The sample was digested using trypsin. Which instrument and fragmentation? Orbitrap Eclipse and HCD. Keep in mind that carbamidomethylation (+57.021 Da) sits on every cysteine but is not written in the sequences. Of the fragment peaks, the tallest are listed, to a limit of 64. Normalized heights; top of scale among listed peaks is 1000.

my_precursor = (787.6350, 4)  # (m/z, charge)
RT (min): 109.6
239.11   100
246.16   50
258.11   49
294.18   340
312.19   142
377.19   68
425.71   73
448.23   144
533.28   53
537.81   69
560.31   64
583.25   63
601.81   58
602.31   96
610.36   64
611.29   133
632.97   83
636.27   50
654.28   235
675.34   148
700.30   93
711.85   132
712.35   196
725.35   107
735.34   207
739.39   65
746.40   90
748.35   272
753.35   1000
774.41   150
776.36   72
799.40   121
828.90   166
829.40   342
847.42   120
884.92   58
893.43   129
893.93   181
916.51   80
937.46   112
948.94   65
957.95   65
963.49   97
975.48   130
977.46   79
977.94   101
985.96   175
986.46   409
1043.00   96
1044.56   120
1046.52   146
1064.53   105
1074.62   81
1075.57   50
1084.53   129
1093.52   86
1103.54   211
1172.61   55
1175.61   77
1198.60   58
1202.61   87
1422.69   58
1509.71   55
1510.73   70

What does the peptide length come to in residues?
The peptide has 28 residues.

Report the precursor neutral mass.
M = (m/z − 1.00728) × 4 = 3146.511 Da.

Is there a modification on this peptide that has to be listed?
Modifications to report: none.

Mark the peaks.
[(246.16, "y2 +AR"), (377.19, "y3 +M"), (448.23, "y4 +A"), (611.29, "y5 +Y"), (748.35, "y6 +H"), (847.42, "y7 +V"), (975.48, "y8 +Q"), (1103.54, "y9 +Q"), (1202.61, "y10 +V"), (601.81, "y10++"), (1422.69, "y12 +GY"), (711.85, "y12++"), (1509.71, "y13 +S"), (828.90, "y14++ +F"), (893.43, "y15++ +E"), (985.96, "y17++ +GQ"), (239.11, "b2 +TH"), (583.25, "b5 +TQD"), (654.28, "b6 +A"), (753.35, "b7 +V"), (425.71, "b8++ +P"), (963.49, "b9 +L"), (1064.53, "b10 +T"), (884.92, "y15-NH3++"), (948.94, "y16-NH3++"), (977.46, "y17-NH3++"), (1084.53, "y19-NH3++"), (636.27, "b6-H2O"), (735.34, "b7-H2O"), (1046.52, "b10-H2O"), (725.35, "a7"), (258.11, "int. QE"), (294.18, "int. PLT-H2O"), (312.19, "int. PLT"), (610.36, "int. PLTLGQ"), (712.35, "y12++ M+1"), (893.93, "y15++ M+1"), (1510.73, "y13 M+1")]

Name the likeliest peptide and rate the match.
THTQDAVPLTLGQEFSGYVQQVHYAMAR
Probability correct: 99%